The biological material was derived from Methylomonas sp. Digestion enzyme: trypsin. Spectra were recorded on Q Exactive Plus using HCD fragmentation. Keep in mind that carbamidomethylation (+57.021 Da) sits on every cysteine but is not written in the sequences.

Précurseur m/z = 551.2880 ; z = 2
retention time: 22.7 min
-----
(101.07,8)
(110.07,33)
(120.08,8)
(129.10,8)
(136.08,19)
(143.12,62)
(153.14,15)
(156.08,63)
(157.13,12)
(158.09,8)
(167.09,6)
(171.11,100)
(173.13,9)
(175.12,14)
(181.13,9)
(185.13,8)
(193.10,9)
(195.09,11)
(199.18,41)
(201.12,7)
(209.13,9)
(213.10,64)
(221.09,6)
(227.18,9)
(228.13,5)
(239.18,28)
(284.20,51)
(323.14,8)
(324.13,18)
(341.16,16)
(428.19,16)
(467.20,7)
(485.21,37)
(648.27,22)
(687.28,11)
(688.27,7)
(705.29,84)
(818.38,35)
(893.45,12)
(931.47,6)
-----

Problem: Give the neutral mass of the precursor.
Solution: 1100.561 Da = 2 × (m/z − 1.00728).

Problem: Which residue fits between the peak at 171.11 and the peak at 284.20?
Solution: The separation is 113.09, consistent with leucine or isoleucine (L/I) at residue mass 113.08.

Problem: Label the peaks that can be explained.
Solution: 156.08 = y1 +H | 213.10 = y2 +G | 341.16 = y3 +Q | 428.19 = y4 +S | 485.21 = y5 +G | 648.27 = y6 +Y | 705.29 = y7 +G | 818.38 = y8 +I | 931.47 = y9 +I | 171.11 = b2 +VA | 284.20 = b3 +I | 195.09 = y2-H2O | 323.14 = y3-H2O | 324.13 = y3-NH3 | 467.20 = y5-H2O | 687.28 = y7-H2O | 688.27 = y7-NH3 | 143.12 = a2 | 157.13 = AI-CO internal | 185.13 = AI internal | 193.10 = GY-CO internal | 199.18 = II-CO internal | 221.09 = GY internal | 227.18 = II internal | 101.07 = Q immonium | 110.07 = H immonium | 136.08 = Y immonium

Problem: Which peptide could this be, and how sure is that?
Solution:
* VAIIGYGSQGH (high)

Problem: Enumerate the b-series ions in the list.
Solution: b2 and b3.

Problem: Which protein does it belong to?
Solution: Ketol-acid reductoisomerase (NADP(+)) (ilvC, A0A177M0X4, Methylomonas methanica), residues 19 to 29; it is shared, with other genes numbering 1.